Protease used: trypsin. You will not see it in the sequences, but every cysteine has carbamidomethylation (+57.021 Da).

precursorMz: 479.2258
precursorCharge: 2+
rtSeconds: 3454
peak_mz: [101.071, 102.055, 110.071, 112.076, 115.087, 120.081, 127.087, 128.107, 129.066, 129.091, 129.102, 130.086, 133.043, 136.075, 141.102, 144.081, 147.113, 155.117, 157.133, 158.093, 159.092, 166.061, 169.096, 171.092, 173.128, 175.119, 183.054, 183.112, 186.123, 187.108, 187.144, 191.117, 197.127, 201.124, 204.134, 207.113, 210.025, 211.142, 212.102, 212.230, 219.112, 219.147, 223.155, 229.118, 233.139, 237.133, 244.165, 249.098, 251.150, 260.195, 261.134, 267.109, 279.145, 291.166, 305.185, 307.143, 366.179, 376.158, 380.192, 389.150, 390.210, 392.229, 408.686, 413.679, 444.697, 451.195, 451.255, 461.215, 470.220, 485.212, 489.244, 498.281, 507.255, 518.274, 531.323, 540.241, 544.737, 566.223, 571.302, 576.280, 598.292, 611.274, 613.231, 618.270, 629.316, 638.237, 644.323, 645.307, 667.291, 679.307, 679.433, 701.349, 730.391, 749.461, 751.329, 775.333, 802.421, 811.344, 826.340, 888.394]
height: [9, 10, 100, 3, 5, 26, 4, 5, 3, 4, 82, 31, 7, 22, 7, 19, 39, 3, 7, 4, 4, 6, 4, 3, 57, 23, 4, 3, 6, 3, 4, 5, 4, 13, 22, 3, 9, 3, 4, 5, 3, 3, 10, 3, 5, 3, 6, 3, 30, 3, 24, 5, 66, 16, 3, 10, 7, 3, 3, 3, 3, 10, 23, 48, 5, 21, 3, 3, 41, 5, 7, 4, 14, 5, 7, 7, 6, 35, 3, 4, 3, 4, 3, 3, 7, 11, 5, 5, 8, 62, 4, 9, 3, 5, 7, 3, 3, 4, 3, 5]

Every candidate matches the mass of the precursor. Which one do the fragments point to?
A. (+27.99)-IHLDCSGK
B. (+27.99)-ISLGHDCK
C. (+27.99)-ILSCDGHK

A, sequence (+27.99)-IHLDCSGK.

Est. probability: 0.90
Ions assigned:
147.113: y1
204.134: y2
291.166: y3
451.195: y4
566.223: y5
679.307: y6
408.686: y7++
279.145: b2
392.229: b3
507.255: b4
667.291: b5
811.344: b7
129.102: y1-H2O
130.086: y1-NH3
186.123: y2-H2O
187.108: y2-NH3
261.134: b2-H2O
489.244: b4-H2O
251.150: a2
470.220: precursor-H2O++
201.124: internal LD-CO
229.118: internal LD
366.179: internal HLD
389.150: internal LDC
110.071: imm. H
133.043: imm. C(cam)